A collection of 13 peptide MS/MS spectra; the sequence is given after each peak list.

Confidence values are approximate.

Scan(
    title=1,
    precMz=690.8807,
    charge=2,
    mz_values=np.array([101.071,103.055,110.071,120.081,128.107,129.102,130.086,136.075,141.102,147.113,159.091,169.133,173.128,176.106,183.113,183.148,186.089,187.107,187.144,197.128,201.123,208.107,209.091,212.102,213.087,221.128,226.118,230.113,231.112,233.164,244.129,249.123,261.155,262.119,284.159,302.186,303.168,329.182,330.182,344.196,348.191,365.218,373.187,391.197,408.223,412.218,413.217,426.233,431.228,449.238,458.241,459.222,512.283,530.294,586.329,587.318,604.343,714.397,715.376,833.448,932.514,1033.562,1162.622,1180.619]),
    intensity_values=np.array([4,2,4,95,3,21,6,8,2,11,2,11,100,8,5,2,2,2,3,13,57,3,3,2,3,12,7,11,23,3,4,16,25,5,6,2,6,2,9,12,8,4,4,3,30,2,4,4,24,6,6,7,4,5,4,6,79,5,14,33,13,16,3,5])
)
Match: SLFTVTQPVFNK, probability 99%
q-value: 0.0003
Peaks accounted for: 147.113 y1, 261.155 y2, 408.223 y3, 604.343 y5, 833.448 y7, 932.514 y8, 1033.562 y9, 201.123 b2, 348.191 b3, 449.238 b4, 129.102 y1-H2O, 130.086 y1-NH3, 244.129 y2-NH3, 391.197 y3-NH3, 587.318 y5-NH3, 715.376 y6-NH3, 1162.622 y10-H2O, 183.113 b2-H2O, 330.182 b3-H2O, 431.228 b4-H2O, 530.294 b5-H2O, 173.128 a2, 169.133 internal PV-CO, 197.128 internal PV, 212.102 internal TQ-H2O, 221.128 internal FT-CO, 226.118 internal QP, 230.113 internal TQ, 231.112 internal FT-H2O, 249.123 internal FT, 262.119 internal FN, 329.182 internal VTQ, 344.196 internal PVF, 426.233 internal VTQP, 458.241 internal PVFN, 101.071 Imm-Q, 120.081 Imm-F

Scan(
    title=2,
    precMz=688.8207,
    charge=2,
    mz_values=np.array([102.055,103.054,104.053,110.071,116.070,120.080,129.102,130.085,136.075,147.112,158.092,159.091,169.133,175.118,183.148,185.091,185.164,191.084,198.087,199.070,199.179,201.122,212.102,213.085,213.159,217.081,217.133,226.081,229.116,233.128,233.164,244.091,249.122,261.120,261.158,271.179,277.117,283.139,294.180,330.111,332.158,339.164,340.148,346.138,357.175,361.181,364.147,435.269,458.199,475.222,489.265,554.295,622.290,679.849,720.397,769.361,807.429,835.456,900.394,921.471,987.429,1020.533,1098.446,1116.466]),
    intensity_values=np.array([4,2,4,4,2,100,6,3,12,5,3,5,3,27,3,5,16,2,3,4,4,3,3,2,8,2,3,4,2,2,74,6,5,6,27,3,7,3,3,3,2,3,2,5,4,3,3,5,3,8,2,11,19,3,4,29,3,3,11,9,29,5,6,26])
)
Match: LFESMFFNADR, probability 99%
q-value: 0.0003
Peaks accounted for: 175.118 y1, 361.181 y3, 475.222 y4, 622.290 y5, 769.361 y6, 900.394 y7, 987.429 y8, 1116.466 y9, 261.158 b2, 158.092 y1-NH3, 458.199 y4-NH3, 233.164 a2, 199.070 internal ES-H2O, 217.081 internal ES, 249.122 internal FE-CO, 277.117 internal FE, 346.138 internal FES-H2O, 364.147 internal FES, 102.055 Imm-E, 104.053 Imm-M, 120.080 Imm-F

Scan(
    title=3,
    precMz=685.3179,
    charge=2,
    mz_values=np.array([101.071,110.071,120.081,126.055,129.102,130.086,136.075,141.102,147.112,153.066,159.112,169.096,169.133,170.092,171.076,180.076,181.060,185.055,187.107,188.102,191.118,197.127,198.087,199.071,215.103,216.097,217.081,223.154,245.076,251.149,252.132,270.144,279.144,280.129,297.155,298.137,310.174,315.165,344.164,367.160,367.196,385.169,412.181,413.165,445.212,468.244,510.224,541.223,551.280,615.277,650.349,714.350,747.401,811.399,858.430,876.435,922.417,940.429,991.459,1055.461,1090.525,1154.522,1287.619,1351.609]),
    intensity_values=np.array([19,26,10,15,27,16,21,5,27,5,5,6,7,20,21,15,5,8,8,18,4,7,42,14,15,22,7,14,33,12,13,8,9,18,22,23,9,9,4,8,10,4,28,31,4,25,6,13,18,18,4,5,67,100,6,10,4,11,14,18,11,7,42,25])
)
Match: QSVDEPVM[Oxidation]TGYK, probability 99%
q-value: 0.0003
Peaks accounted for: 147.112 y1, 310.174 y2, 367.196 y3, 468.244 y4, 615.277 y5, 714.350 y6, 811.399 y7, 1055.461 y9, 216.097 b2, 315.165 b3, 129.102 y1-H2O, 130.086 y1-NH3, 551.280 y5-CH4SO, 650.349 y6-CH4SO, 747.401 y7-CH4SO, 198.087 b2-H2O, 199.071 b2-NH3, 297.155 b3-H2O, 298.137 b3-NH3, 412.181 b4-H2O, 413.165 b4-NH3, 541.223 b5-H2O, 101.071 a1, 188.102 a2, 159.112 internal SV-CO, 169.096 internal SV-H2O, 169.133 internal PV-CO, 187.107 internal SV, 197.127 internal PV, 215.103 internal VD, 217.081 internal DE-CO, 245.076 internal DE, 344.164 internal PVM[Oxidation], 445.212 internal PVM[Oxidation]T, 136.075 Imm-Y

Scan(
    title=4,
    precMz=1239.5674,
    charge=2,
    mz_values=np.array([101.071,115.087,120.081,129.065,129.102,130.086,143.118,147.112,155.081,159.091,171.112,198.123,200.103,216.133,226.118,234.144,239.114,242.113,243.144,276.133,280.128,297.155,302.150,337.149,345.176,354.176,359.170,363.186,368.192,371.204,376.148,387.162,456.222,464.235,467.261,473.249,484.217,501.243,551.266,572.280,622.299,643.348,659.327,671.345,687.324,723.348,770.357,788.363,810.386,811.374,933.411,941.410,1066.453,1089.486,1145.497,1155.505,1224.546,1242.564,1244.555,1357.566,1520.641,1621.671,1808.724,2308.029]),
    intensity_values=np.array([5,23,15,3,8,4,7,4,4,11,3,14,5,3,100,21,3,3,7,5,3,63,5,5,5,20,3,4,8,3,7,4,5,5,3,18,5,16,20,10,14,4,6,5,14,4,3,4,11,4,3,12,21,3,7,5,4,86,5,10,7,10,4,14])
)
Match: AVPQAGFWTYDPGFMSTASTESK, probability 99%
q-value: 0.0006
Peaks accounted for: 147.112 y1, 234.144 y2, 363.186 y3, 464.235 y4, 551.266 y5, 622.299 y6, 723.348 y7, 810.386 y8, 941.410 y9, 1145.497 y11, 1242.564 y12, 1520.641 y14, 2308.029 y21, 171.112 b2, 467.261 b5, 671.345 b7, 129.102 y1-H2O, 130.086 y1-NH3, 216.133 y2-H2O, 345.176 y3-H2O, 1224.546 y12-H2O, 143.118 a2, 276.133 internal AGF, 297.155 internal PQA, 302.150 internal PGF, 354.176 internal PQAG, 376.148 internal YDP, 501.243 internal PQAGF, 687.324 internal PQAGFW, 101.071 Imm-Q, 120.081 Imm-F, 159.091 Imm-W

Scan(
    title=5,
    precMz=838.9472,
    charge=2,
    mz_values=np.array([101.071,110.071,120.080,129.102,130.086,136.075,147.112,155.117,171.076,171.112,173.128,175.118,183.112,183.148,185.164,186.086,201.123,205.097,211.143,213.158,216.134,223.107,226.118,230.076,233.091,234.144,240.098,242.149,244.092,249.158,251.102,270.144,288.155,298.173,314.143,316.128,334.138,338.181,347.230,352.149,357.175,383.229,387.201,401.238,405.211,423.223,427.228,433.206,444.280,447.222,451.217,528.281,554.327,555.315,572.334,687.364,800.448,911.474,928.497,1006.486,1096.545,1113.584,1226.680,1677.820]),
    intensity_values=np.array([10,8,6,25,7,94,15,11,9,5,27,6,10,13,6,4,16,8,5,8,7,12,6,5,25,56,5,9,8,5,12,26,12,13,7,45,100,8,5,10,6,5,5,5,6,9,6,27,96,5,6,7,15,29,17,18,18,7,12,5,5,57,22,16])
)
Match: YSTVLGQQLDQPISK, probability 99%
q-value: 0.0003
Peaks accounted for: 147.112 y1, 234.144 y2, 347.230 y3, 444.280 y4, 572.334 y5, 687.364 y6, 800.448 y7, 928.497 y8, 1113.584 y10, 1226.680 y11, 251.102 b2, 352.149 b3, 451.217 b4, 129.102 y1-H2O, 130.086 y1-NH3, 216.134 y2-H2O, 554.327 y5-H2O, 555.315 y5-NH3, 911.474 y8-NH3, 233.091 b2-H2O, 334.138 b3-H2O, 433.206 b4-H2O, 223.107 a2, 423.223 a4, 171.112 internal LG, 173.128 internal TV-CO, 183.112 internal TV-H2O, 183.148 internal PI-CO, 185.164 internal VL-CO, 186.086 internal GQ, 201.123 internal TV, 211.143 internal PI, 213.158 internal VL, 226.118 internal QP, 242.149 internal QL, 244.092 internal DQ, 270.144 internal STV-H2O, 288.155 internal STV, 298.173 internal PIS, 314.143 internal GQQ, 357.175 internal QLD, 401.238 internal STVL, 427.228 internal LGQQ, 101.071 Imm-Q, 136.075 Imm-Y

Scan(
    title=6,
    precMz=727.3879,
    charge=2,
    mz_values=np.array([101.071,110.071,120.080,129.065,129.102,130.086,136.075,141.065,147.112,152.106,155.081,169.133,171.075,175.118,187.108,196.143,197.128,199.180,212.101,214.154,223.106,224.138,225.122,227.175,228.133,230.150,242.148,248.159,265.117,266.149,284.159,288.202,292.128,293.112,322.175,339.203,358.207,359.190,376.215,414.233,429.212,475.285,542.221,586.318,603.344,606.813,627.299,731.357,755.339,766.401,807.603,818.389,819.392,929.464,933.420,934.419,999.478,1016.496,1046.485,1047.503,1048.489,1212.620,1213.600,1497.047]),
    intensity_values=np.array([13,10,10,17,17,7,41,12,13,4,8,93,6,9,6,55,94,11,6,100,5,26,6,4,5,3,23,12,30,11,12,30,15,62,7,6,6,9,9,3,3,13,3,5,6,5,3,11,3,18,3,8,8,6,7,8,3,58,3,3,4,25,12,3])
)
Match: QLPVSYYQVQTK, probability 99%
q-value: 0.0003
Peaks accounted for: 147.112 y1, 248.159 y2, 376.215 y3, 475.285 y4, 603.344 y5, 766.401 y6, 929.464 y7, 1016.496 y8, 1212.620 y10, 606.813 y10++, 242.148 b2, 339.203 b3, 129.102 y1-H2O, 130.086 y1-NH3, 230.150 y2-H2O, 358.207 y3-H2O, 359.190 y3-NH3, 586.318 y5-NH3, 999.478 y8-NH3, 224.138 b2-H2O, 225.122 b2-NH3, 322.175 b3-NH3, 101.071 a1, 214.154 a2, 169.133 internal PV-CO, 187.108 internal VS, 197.128 internal PV, 228.133 internal QV, 266.149 internal PVS-H2O, 284.159 internal PVS, 292.128 internal YQ, 542.221 internal SYYQ, 136.075 Imm-Y

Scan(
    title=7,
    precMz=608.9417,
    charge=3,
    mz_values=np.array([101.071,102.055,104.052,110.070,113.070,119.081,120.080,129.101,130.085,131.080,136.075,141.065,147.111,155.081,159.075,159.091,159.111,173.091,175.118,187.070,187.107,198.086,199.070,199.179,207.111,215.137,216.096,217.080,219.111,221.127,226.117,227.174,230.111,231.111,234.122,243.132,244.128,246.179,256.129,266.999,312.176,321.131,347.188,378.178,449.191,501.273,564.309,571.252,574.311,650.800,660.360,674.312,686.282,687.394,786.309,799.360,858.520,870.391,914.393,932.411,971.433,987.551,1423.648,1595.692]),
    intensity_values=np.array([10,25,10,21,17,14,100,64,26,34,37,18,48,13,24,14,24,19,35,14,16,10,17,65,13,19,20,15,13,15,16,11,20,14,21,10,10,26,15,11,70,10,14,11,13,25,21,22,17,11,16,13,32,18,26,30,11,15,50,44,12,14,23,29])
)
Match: GTGGGEFTFTAIDSGDHR, probability 90%
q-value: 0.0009
Peaks accounted for: 175.118 y1, 312.176 y2, 571.252 y5, 686.282 y6, 799.360 y7, 870.391 y8, 971.433 y9, 159.075 b2, 216.096 b3, 141.065 b2-H2O, 198.086 b3-H2O, 131.080 a2, 102.055 Imm-E, 110.070 Imm-H, 120.080 Imm-F

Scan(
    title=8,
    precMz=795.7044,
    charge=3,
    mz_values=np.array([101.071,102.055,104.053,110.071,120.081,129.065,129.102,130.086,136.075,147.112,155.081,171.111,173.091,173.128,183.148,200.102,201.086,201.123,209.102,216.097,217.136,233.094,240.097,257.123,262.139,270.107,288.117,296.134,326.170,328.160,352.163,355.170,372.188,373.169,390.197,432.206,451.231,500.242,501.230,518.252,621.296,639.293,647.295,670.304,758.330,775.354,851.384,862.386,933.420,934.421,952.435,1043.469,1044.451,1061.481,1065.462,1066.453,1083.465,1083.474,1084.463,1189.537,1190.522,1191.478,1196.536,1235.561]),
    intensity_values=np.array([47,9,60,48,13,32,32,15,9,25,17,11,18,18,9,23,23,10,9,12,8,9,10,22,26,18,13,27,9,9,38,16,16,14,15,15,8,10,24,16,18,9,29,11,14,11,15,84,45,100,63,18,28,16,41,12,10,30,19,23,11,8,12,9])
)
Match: TGHPLDTETMIGAQASQEQQDK, probability 99%
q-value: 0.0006
Peaks accounted for: 147.112 y1, 262.139 y2, 390.197 y3, 518.252 y4, 647.295 y5, 775.354 y6, 862.386 y7, 933.420 y8, 1061.481 y9, 1189.537 y11, 296.134 b3, 621.296 b6, 851.384 b8, 952.435 b9, 1083.474 b10, 934.421 b18++, 129.102 y1-H2O, 130.086 y1-NH3, 372.188 y3-H2O, 373.169 y3-NH3, 500.242 y4-H2O, 501.230 y4-NH3, 758.330 y6-NH3, 1043.469 y9-H2O, 1044.451 y9-NH3, 1065.462 b10-H2O, 1235.561 b12-H2O, 129.065 internal GA, 171.111 internal IG, 200.102 internal AQ, 216.097 internal SQ, 233.094 internal TM, 257.123 internal QQ, 326.170 internal PLD, 328.160 internal GAQA, 101.071 Imm-Q, 102.055 Imm-E, 104.053 Imm-M, 110.071 Imm-H

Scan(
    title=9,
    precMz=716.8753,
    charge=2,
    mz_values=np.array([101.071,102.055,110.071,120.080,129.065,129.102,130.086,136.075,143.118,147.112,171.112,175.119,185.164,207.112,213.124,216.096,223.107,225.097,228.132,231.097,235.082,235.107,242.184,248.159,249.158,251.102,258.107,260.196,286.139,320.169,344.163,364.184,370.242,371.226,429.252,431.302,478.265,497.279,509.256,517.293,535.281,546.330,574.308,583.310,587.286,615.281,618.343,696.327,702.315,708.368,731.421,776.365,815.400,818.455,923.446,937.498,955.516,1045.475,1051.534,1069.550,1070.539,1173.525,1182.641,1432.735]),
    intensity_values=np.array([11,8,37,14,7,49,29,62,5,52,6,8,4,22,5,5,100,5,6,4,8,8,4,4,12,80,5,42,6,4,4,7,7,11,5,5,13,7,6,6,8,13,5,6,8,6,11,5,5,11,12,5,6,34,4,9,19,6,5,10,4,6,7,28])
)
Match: SYLNHSLTEQLK, probability 99%
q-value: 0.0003
Peaks accounted for: 147.112 y1, 260.196 y2, 517.293 y4, 618.343 y5, 731.421 y6, 818.455 y7, 955.516 y8, 478.265 y8++, 1069.550 y9, 535.281 y9++, 1182.641 y10, 251.102 b2, 364.184 b3, 615.281 b5, 702.315 b6, 815.400 b7, 1045.475 b9, 587.286 b10++, 129.102 y1-H2O, 130.086 y1-NH3, 242.184 y2-H2O, 370.242 y3-H2O, 371.226 y3-NH3, 937.498 y8-H2O, 1051.534 y9-H2O, 583.310 y10-NH3++, 223.107 a2, 708.368 parent-NH3++, 1432.735 parent, 225.097 internal HS, 228.132 internal LN, 231.097 internal TE, 258.107 internal EQ, 101.071 Imm-Q, 102.055 Imm-E, 110.071 Imm-H, 136.075 Imm-Y

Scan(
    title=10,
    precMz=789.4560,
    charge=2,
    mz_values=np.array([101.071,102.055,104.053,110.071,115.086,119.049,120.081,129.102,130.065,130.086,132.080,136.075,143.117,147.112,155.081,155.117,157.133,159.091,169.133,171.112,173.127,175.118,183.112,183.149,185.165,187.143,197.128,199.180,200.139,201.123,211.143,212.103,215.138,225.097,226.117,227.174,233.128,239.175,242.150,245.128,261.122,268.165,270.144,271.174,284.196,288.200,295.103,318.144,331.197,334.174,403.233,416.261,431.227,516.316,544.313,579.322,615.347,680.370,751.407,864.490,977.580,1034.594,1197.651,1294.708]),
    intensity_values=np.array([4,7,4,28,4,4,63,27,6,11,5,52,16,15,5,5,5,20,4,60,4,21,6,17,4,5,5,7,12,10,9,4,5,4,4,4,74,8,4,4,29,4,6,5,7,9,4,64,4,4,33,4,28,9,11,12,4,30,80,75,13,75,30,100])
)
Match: VAIPYGLLATYQLR, probability 99%
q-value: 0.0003
Peaks accounted for: 175.118 y1, 288.200 y2, 416.261 y3, 579.322 y4, 680.370 y5, 751.407 y6, 864.490 y7, 977.580 y8, 1034.594 y9, 1197.651 y10, 1294.708 y11, 171.112 b2, 284.196 b3, 544.313 b5, 271.174 y2-NH3, 143.117 a2, 516.316 a5, 183.149 internal IP-CO, 199.180 internal LL-CO, 211.143 internal IP, 227.174 internal LL, 233.128 internal PY-CO, 242.150 internal QL, 261.122 internal PY, 318.144 internal PYG, 334.174 internal YGL, 431.227 internal IPYG, 615.347 internal PYGLLA, 101.071 Imm-Q, 136.075 Imm-Y

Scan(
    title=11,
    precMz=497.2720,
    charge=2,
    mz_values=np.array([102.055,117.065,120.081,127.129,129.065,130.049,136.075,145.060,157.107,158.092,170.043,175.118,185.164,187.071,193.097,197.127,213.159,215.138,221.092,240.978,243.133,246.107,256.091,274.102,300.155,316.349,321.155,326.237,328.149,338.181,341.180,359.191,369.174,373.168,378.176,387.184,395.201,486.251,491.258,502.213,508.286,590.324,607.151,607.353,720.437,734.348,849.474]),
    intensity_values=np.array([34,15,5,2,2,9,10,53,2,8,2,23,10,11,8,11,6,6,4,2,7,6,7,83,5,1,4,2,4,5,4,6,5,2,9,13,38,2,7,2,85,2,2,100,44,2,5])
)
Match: SGEIVLGYR, probability 99%
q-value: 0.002
Peaks accounted for: 175.118 y1, 338.181 y2, 395.201 y3, 508.286 y4, 607.353 y5, 720.437 y6, 849.474 y7, 145.060 b2, 274.102 b3, 387.184 b4, 486.251 b5, 157.107 y1-H2O, 158.092 y1-NH3, 321.155 y2-NH3, 378.176 y3-NH3, 491.258 y4-NH3, 590.324 y5-NH3, 256.091 b3-H2O, 369.174 b4-H2O, 117.065 a2, 246.107 a3, 359.191 a4, 185.164 internal IV-CO, 187.071 internal GE, 193.097 internal GY-CO, 213.159 internal IV, 215.138 internal EI-CO, 221.092 internal GY, 243.133 internal EI, 300.155 internal GEI, 102.055 Imm-E, 136.075 Imm-Y

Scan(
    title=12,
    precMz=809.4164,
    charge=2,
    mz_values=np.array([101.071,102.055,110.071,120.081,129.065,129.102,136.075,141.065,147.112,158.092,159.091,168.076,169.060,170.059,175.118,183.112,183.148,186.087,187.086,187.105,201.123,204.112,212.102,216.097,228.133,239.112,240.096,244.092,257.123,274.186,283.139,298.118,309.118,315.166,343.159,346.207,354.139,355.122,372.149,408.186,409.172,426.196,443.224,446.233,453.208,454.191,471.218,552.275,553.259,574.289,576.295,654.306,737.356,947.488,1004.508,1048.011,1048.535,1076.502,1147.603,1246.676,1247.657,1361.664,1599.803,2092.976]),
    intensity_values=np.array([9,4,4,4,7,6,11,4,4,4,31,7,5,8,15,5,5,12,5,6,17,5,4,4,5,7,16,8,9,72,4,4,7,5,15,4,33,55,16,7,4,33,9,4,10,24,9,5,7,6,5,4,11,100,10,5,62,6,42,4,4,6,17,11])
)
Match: QGADVVTPIYQGDVR, probability 99%
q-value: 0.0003
Peaks accounted for: 175.118 y1, 274.186 y2, 446.233 y4, 574.289 y5, 737.356 y6, 947.488 y8, 1048.535 y9, 1147.603 y10, 1246.676 y11, 186.087 b2, 257.123 b3, 372.149 b4, 471.218 b5, 168.076 b2-H2O, 169.060 b2-NH3, 239.112 b3-H2O, 240.096 b3-NH3, 354.139 b4-H2O, 355.122 b4-NH3, 453.208 b5-H2O, 454.191 b5-NH3, 552.275 b6-H2O, 553.259 b6-NH3, 654.306 b7-NH3, 101.071 a1, 158.092 a2, 443.224 a5, 129.065 internal GA, 183.112 internal VT-H2O, 201.123 internal VT, 244.092 internal GAD, 343.159 internal GADV, 136.075 Imm-Y

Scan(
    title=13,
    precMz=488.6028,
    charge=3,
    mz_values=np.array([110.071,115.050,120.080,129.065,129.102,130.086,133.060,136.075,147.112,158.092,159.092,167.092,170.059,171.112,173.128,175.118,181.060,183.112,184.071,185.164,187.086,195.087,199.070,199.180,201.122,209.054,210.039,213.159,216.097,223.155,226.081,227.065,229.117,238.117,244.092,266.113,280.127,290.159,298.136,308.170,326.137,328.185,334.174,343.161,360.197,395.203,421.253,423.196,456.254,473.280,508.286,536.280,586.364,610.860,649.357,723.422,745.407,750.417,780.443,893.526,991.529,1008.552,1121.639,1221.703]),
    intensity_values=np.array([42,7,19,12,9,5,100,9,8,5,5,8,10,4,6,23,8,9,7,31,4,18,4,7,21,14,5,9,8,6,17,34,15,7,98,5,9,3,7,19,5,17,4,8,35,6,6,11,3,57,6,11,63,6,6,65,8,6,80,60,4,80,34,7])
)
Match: DQVIDLGHLLGQR, probability 99%
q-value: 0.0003
Peaks accounted for: 175.118 y1, 360.197 y3, 473.280 y4, 586.364 y5, 723.422 y6, 780.443 y7, 893.526 y8, 1008.552 y9, 1121.639 y10, 610.860 y11++, 244.092 b2, 343.161 b3, 158.092 y1-NH3, 456.254 y4-NH3, 226.081 b2-H2O, 227.065 b2-NH3, 326.137 b3-NH3, 216.097 a2, 167.092 internal GH-CO, 171.112 internal LG, 185.164 internal VI-CO, 195.087 internal GH, 201.122 internal ID-CO, 213.159 internal VI, 229.117 internal ID, 308.170 internal LGH, 328.185 internal VID, 421.253 internal LGHL, 423.196 internal DLGH, 110.071 Imm-H

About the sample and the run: Digestion of the proteins employed trypsin. The instrument used was Q Exactive. Processing: isotope clusters collapsed and converted to charge 1; other peaks left as measured.